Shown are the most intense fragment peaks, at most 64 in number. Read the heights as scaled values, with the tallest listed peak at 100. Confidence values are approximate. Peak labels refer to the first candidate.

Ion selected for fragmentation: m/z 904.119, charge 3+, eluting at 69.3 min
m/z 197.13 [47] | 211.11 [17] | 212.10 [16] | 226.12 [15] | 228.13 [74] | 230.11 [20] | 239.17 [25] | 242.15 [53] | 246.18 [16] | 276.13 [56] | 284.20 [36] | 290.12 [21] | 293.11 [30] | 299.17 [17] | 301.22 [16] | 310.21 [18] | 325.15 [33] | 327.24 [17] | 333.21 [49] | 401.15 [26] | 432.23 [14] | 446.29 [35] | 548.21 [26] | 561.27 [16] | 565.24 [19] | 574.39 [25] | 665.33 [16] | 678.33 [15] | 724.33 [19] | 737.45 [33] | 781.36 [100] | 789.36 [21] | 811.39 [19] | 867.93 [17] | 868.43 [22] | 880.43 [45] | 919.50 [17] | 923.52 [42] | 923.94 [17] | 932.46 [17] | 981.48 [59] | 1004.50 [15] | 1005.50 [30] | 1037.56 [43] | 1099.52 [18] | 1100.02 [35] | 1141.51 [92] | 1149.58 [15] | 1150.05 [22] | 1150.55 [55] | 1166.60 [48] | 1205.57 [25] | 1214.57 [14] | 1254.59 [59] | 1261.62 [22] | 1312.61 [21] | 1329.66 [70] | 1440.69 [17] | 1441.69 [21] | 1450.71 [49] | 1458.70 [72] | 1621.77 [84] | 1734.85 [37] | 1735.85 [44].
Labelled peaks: 246.18: y2 +VK, 333.21: y3 +S, 446.29: y4 +L, 574.39: y5 +K, 737.45: y6 +Y, 923.52: y8 +GE, 1037.56: y9 +N, 1166.60: y10 +E, 1329.66: y11 +Y, 665.33: y11^2+, 1458.70: y12 +E, 1621.77: y13 +Y, 811.39: y13^2+, 1734.85: y14 +L, 867.93: y14^2+, 1005.50: y16^2+ +FQ, 1099.52: y18^2+ +GM, 1150.05: y19^2+ +T, 284.20: b3 +LAV, 1149.58: y10-17, 1440.69: y12-18, 1441.69: y12-17, 1205.57: y20-17^2+, 212.10: int. QT-18, 228.13: int. VQ, 230.11: int. QT, 242.15: int. QL, 276.13: int. FQ, 290.12: int. TGM, 293.11: int. YE, 299.17: int. AVQ, 868.43: y14^2+ isotope, 1100.02: y18^2+ isotope, 1150.55: y19^2+ isotope, 1735.85: y14 isotope
What it could be:
* LAVQTGMFQLYEYENGEYKLSVK (99%)
Modifications: none; Backbone bonds with an ion: 16 of 22; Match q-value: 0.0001; Organism: Moorella thermoacetica; Observed mass: 2709.335 Da

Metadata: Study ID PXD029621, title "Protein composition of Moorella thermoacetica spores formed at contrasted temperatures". Sample source (organism): Moorella thermoacetica ATCC 39073. Recorded for this sample: strain: ATCC 39073; material: spores; treatment: sporulation at 55 °C; medium: meat liver agar; extract: total spore protein extract. Proteolysis was carried out with trypsin. The instrument was Exactive Plus, and the fragmentation method was HCD.